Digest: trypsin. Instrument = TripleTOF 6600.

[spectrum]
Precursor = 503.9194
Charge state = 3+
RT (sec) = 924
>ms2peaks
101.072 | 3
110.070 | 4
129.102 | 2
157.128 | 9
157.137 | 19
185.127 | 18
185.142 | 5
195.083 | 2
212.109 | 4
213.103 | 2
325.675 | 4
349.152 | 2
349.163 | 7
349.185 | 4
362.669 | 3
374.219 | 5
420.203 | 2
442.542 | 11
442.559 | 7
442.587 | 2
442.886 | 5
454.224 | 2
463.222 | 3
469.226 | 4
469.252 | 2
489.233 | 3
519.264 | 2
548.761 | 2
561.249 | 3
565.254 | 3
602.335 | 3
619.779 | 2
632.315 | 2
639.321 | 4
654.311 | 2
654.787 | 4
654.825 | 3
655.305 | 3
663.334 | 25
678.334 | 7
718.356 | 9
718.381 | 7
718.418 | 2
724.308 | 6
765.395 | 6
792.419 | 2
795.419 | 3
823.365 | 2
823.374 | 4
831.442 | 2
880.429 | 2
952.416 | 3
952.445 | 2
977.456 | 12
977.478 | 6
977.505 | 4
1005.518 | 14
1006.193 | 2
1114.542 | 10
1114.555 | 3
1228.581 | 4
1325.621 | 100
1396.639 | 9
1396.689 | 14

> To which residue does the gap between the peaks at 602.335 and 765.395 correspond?
The gap comes to 163.060. The residue that fits is tyrosine (Y), residue mass 163.063.

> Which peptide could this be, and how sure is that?
1. LAPNHPDYVEAQR (very strong)

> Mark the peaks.
101.072 -> imm Q | 110.070 -> imm H | 157.137 -> a2 | 185.127 -> b2 | 349.163 -> PNH internal | 374.219 -> y3 | 420.203 -> APNH internal | 463.222 -> YVEA internal | 489.233 -> y8 2+ | 548.761 -> y9-H2O 2+ | 561.249 -> PNHPD internal | 602.335 -> y5 | 654.311 -> y11-H2O 2+ | 663.334 -> y11 2+ | 724.308 -> PNHPDY internal | 765.395 -> y6 | 880.429 -> y7 | 977.478 -> y8 | 1114.542 -> y9 | 1228.581 -> y10 | 1325.621 -> y11 | 1396.639 -> y12

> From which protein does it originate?
SH3 domain protein (T265_04098, A0A074ZTW5), residues 272 to 284 (not unique: other genes encoding it, 1).